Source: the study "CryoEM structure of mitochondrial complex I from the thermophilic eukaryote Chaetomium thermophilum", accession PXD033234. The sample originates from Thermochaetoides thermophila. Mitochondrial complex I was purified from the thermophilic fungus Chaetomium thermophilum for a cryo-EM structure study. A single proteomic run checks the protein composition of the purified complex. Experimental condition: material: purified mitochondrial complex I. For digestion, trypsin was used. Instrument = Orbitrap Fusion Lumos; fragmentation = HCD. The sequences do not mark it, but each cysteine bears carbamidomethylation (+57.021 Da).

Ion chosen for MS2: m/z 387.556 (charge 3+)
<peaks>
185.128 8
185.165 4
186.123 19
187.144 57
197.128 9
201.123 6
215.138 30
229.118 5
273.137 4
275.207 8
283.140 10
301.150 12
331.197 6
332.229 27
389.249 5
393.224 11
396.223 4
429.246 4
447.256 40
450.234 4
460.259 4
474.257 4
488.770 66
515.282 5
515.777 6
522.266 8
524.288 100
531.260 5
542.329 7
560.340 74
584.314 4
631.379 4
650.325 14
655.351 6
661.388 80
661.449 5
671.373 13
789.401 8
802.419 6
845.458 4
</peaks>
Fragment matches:
185.128: b2
393.224: y3
460.259: y7++
488.770: y8++
515.282: y9-H2O++
515.777: y9-NH3++
522.266: y4
524.288: y9++
650.325: y5
789.401: y6-NH3
Candidate sequences: {"LAGLRQEFAR": "confident, 99%"}
Elemental formula: C51H85N17O14; Calculated monoisotopic mass: 1159.6462 Da; Neutral mass: 1159.646 Da; Order not fixed by the main ion series: L4-R5, F8-R10